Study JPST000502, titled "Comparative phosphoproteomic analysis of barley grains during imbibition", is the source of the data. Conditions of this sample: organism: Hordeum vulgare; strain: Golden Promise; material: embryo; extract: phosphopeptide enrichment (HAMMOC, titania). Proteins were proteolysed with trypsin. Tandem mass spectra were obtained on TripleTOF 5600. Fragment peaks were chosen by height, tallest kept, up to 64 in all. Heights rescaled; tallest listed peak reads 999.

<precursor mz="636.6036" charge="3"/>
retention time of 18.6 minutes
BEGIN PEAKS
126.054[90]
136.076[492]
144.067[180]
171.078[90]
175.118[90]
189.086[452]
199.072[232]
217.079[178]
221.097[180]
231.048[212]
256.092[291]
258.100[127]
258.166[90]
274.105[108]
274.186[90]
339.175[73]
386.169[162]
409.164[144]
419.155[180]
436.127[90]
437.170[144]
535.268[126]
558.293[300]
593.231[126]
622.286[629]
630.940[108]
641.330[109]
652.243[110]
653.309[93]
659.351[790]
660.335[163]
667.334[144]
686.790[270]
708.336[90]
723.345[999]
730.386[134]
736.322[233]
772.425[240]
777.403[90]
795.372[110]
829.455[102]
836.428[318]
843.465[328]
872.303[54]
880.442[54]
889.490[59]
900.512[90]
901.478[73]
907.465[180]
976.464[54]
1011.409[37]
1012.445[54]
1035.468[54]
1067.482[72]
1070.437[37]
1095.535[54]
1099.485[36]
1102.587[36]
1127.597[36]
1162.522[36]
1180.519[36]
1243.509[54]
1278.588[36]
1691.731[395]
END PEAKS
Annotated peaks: 175.118 y1 +R, 274.186 y2 +V, 535.268 y4 +NM(ox), 622.286 y5 +S, 723.345 y6 +T, 836.428 y7 +L, 907.465 y8 +A, 686.790 y10^2+ +GC(gsh), 736.322 y11^2+ +V, 1691.731 y13 +GY, 217.079 b2 +DT, 274.105 b3 +G, 437.170 b4 +Y, 659.351 y6-CH4SO, 843.465 y8-CH4SO, 199.072 b2-H2O, 256.092 b3-H2O, 419.155 b4-H2O, 189.086 a2, 136.076 Y immonium
Top hit: DTGYVGC(gsh)ALTSNM(ox)VR
Confidence in the match: 0.85
Modified residues: glutathionylation on C7 and oxidation on M13
Formula: C75H122N22O30S3
Theoretical neutral mass: 1906.7859 Da
Precursor error: +1.6 ppm
Intensity explained: 60%
Backbone bonds with an ion: 11 of 14
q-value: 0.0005